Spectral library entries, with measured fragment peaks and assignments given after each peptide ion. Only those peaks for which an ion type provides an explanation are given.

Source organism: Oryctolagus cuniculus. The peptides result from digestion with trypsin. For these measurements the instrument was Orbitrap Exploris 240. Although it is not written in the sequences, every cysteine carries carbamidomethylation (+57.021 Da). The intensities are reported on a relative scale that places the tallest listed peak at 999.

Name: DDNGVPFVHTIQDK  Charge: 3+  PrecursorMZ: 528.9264
110.071	447	H immonium
120.081	568	F immonium
129.102	695	y1-18
130.086	336	y1-17
147.113	479	y1
172.072	391	int. NG
203.066	514	a2
217.134	604	int. PF-28
230.077	108	int. DN
231.061	369	b2
239.114	120	int. HT
245.129	709	int. PF
262.139	214	y2
271.140	149	int. NGV
344.197	181	int. VPF
362.194	125	y6-18^2
371.198	182	y6^2
372.187	117	y3-18
373.173	154	y3-17
390.199	148	y3
402.126	186	b4
420.733	102	y7^2
481.255	139	int. PFVH
494.267	144	y8^2
503.285	202	y4
533.787	161	y9-18^2
542.793	999	y9^2
582.305	127	int. PFVHT
604.330	418	y5
695.392	104	int. PFVHTI
741.390	692	y6
840.459	467	y7
987.528	246	y8
1084.581	451	y9
ID confidence: near certain

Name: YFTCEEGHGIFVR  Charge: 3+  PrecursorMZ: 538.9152
110.071	371	H immonium
120.081	925	F immonium
133.043	81	C(cam) immonium
136.076	999	Y immonium
158.092	84	y1-17
175.119	504	y1
283.143	190	a2
591.365	159	y5
728.423	81	y6
785.442	121	y7
914.480	93	y8
1043.535	103	y9
ID confidence: near certain

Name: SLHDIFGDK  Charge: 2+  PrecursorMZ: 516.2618
110.071	999	H immonium
120.081	337	F immonium
129.102	512	y1-18
130.086	333	y1-17
147.113	476	y1
173.129	379	a2
201.125	104	b2
262.142	76	y2
319.160	73	y3
366.177	67	int. LHD
416.203	218	y7^2
453.210	88	b4
466.231	123	y4
579.314	66	y5
694.341	173	y6
831.397	112	y7
ID confidence: near certain

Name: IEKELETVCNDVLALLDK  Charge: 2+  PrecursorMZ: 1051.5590
129.102	999	y1-18
130.087	162	y1-17
133.043	84	C(cam) immonium
147.113	323	y1
173.129	110	int. TV-28
185.129	137	int. LA
201.124	108	int. TV
215.139	166	a2
240.134	360	int. EK-18
243.134	221	b2
258.144	173	int. EK
262.140	295	y2
353.220	85	b3-18
371.233	164	b3
375.224	283	y3
387.189	84	int. EKE
390.109	149	int. CND
482.262	243	b4-18
488.313	308	y4
489.175	101	int. VCND
500.273	545	b4
559.348	386	y5
613.360	163	b5
672.433	178	y6
742.399	139	b6
771.504	150	y7
825.433	90	b7-18
843.445	94	b7
930.502	155	y16^2
942.511	135	b8
1000.575	103	y9
1160.600	458	y10
1259.671	209	y11
1360.717	349	y12
1489.766	304	y13
1602.854	228	y14
1731.891	134	y15
ID confidence: near certain

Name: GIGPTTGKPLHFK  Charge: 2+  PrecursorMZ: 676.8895
110.071	640	H immonium
120.081	163	F immonium
127.086	261	int. GP-28
129.102	999	y1-18
130.086	235	y1-17
143.118	577	a2
147.113	423	y1
155.081	218	int. GP
171.113	324	b2
186.124	111	int. GK
199.108	101	int. PT
228.134	219	b3
238.120	127	int. GPT-18
256.130	147	int. GPT
285.133	88	int. HF
294.182	349	y2
348.204	156	int. PLH
431.243	162	y3
464.278	87	y8^2
563.325	186	y10^2
582.833	98	y11-18^2
591.835	267	y11^2
641.382	514	y5
826.496	297	y7
927.547	227	y8
1028.596	183	y9
1182.666	142	y11
ID confidence: near certain